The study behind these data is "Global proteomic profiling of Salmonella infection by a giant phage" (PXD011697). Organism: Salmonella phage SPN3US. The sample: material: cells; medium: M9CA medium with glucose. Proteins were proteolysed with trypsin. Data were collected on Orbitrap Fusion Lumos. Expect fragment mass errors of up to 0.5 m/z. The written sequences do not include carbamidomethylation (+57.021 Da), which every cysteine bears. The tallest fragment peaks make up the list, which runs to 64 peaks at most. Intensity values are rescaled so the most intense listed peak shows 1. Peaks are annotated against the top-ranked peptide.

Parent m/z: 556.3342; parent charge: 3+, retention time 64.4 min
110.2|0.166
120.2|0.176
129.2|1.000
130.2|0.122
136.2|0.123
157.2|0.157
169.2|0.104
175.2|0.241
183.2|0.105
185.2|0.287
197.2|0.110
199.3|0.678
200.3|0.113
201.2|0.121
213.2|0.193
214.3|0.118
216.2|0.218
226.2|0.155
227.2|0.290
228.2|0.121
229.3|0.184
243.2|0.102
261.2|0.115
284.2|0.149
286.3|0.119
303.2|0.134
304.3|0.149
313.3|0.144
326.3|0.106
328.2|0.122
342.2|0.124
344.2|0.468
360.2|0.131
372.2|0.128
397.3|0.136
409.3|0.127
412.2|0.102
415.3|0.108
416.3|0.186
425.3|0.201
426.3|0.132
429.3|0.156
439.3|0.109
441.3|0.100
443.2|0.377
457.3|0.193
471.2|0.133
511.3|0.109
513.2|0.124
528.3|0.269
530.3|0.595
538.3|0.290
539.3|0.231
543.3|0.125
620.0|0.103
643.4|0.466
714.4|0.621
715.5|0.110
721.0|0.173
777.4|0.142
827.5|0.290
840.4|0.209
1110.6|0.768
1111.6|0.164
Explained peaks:
175.2  y1
303.2  y2
416.3  y3
530.3  y4
643.4  y5
714.4  y6
827.5  y7
1110.6  y10
620.0  y11²⁺
721.0  y13²⁺
777.4  y14²⁺
227.2  b2
342.2  b3
429.3  b4
840.4  b8
199.3  a2
513.2  y4-NH3 or b10²⁺
715.5  y6 iso1
1111.6  y10 iso1
Matches:
* ILDSKPSVLALNIQR	very strong
Modified residues: none
Elemental formula: C74H131N21O22
Theoretical neutral mass: 1665.9778 Da
Precursor mass error: +1.8 ppm
Share of listed intensity explained: 41%
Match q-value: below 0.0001